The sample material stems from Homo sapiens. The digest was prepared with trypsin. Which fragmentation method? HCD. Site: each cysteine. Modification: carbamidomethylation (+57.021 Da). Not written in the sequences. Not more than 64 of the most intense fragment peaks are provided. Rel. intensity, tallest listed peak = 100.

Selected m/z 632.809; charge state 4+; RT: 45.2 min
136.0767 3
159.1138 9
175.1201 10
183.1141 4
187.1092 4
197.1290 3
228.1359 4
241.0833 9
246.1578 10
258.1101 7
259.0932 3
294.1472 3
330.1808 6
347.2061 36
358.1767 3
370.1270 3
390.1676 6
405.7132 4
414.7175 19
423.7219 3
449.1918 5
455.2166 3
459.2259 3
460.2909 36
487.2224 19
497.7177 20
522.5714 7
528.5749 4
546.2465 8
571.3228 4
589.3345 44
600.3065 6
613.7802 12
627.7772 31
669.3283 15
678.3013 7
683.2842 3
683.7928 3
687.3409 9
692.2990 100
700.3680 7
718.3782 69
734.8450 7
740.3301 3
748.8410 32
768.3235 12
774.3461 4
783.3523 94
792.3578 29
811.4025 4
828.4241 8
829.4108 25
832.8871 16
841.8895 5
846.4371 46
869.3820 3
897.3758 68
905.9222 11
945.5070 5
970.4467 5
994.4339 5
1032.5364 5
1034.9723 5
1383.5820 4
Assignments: 175.1201 is y1; 246.1578 is y2; 347.2061 is y3; 460.2909 is y4; 589.3345 is y5; 718.3782 is y6; 846.4371 is y7; 423.7219 is y7²⁺; 945.5070 is y8; 1032.5364 is y9; 897.3758 is b7; 449.1918 is b7²⁺; 994.4339 is b8; 497.7177 is b8²⁺; 546.2465 is b9²⁺; 627.7772 is b10²⁺; 1383.5820 is b11; 692.2990 is b11²⁺; 748.8410 is b12²⁺; 792.3578 is b13²⁺; 528.5749 is b13³⁺; 841.8895 is b14²⁺; 905.9222 is b15²⁺; 970.4467 is b16²⁺; 1034.9723 is b17²⁺; 330.1808 is y3-NH3; 571.3228 is y5-H2O; 700.3680 is y6-H2O; 828.4241 is y7-H2O; 829.4108 is y7-NH3; 414.7175 is y7-H2O²⁺; 740.3301 is b12-NH3²⁺; 783.3523 is b13-H2O²⁺; 832.8871 is b14-H2O²⁺; 869.3820 is a7; 159.1138 is SV-CO internal; 187.1092 is SV internal; 228.1359 is VQ internal; 241.0833 is EE-H2O internal; 258.1101 is QE internal; 259.0932 is EE internal; 358.1767 is PPY internal; 390.1676 is PYE internal; 487.2224 is EPPY internal; 600.3065 is PPYEI internal; 687.3409 is PPYEIS internal; 136.0767 is imm. Y
Interpretation: DTEREHEPPYEISVQEEITAR
Confidence in the match: 99%
Other possibilities: none
Formula: C107H166N30O41 | Explained intensity: 90% | Protein's organism: Homo sapiens | Precursor neutral mass: 2527.207 Da | Order not shown by the fragments: D1-E7